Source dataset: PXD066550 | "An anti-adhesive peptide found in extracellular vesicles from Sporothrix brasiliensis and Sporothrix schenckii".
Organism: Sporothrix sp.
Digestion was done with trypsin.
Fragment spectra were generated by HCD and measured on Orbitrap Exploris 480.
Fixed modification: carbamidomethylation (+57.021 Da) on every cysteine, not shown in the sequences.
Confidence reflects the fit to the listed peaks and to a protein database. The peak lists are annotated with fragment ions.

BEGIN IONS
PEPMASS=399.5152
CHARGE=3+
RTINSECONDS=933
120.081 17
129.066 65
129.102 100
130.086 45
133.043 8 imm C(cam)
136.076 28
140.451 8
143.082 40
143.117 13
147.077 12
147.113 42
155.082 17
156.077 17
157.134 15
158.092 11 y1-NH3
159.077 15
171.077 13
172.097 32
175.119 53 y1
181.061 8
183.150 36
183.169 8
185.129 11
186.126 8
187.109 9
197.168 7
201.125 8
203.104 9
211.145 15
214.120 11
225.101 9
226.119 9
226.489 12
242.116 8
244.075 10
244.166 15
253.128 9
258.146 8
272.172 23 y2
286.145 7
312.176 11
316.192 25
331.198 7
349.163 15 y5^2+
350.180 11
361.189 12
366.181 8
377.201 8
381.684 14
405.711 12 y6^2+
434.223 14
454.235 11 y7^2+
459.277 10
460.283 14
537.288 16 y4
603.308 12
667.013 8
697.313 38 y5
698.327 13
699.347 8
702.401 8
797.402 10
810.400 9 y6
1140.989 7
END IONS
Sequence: ECPICHQPR, 0.99
Modifications: only the fixed ones; Monoisotopic mass: 1195.5226 Da; Mass error: +0.9 ppm; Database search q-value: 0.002; Observed mass: 1195.524 Da